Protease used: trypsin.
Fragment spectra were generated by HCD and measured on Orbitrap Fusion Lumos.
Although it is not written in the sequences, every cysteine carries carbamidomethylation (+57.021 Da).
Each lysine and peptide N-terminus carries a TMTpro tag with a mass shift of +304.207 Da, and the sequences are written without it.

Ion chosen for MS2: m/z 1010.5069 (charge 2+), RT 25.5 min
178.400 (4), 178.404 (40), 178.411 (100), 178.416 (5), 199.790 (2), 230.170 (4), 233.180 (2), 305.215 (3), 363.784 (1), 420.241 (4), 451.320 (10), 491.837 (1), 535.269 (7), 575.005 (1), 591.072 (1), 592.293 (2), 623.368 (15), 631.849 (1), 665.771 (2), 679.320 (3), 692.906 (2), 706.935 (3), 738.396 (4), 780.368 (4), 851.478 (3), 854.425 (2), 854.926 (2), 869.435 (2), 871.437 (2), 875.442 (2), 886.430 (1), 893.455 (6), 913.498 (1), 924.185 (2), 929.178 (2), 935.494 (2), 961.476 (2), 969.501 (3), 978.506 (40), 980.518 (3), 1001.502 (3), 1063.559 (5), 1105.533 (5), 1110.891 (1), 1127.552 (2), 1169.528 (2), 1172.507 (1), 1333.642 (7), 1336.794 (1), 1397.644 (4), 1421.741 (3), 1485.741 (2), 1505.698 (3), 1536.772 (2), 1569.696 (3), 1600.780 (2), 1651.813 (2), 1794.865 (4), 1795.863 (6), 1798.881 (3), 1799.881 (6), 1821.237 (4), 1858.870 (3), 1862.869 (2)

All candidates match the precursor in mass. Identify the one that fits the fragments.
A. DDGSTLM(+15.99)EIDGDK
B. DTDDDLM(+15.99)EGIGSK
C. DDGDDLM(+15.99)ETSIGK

Answer: A
Totals of matched b and y ions: 17 for A, 4 for B and 7 for C.

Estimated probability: 99%
Marked peaks: {"451.320": "y1", "623.368": "y3", "738.396": "y4", "851.478": "y5", "980.518": "y6", "1127.552": "y7", "1485.741": "y11", "1600.780": "y12", "420.241": "b1", "535.269": "b2", "592.293": "b3", "679.320": "b4", "780.368": "b5", "893.455": "b6", "1169.528": "b8", "1397.644": "b10", "1569.696": "b12", "1063.559": "y7-CH4SO", "1421.741": "y11-CH4SO", "1536.772": "y12-CH4SO", "875.442": "b6-H2O", "1105.533": "b8-CH4SO", "1333.642": "b10-CH4SO", "1505.698": "b12-CH4SO", "978.506": "p-CH4SO 2+", "1001.502": "p-H2O 2+", "305.215": "tag ion"}